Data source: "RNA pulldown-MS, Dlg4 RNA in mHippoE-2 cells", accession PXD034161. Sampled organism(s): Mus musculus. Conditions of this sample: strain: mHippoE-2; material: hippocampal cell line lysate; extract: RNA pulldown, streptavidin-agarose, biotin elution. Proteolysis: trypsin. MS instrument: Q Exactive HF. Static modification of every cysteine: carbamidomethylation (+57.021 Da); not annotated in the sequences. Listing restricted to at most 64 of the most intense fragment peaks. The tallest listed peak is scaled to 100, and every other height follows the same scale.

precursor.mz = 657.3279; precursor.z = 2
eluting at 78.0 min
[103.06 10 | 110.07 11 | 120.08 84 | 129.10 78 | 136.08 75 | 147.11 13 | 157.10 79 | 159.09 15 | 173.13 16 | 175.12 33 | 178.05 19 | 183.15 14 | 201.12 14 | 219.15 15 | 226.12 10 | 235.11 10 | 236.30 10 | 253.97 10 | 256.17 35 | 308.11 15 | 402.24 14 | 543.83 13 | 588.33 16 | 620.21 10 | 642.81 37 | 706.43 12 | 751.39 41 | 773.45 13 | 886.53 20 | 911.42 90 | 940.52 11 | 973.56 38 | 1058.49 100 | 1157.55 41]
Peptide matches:
1) GVVFCYWLNR: 99%
Formula: C62H88N16O14S
Calculated mass: 1312.6387 Da
Share of listed intensity explained: 70%
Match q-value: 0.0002
Neutral mass: 1312.641 Da
Order not fixed by the main ion series: G1-V2, L8-N9
Fragment annotation: 175.12 y1 | 402.24 y3 | 588.33 y4 | 751.39 y5 | 911.42 y6 | 1058.49 y7 | 1157.55 y8 | 157.10 b2 | 256.17 b3 | 129.10 a2 | 308.11 int(FC) | 120.08 Imm-F | 136.08 Imm-Y | 159.09 Imm-W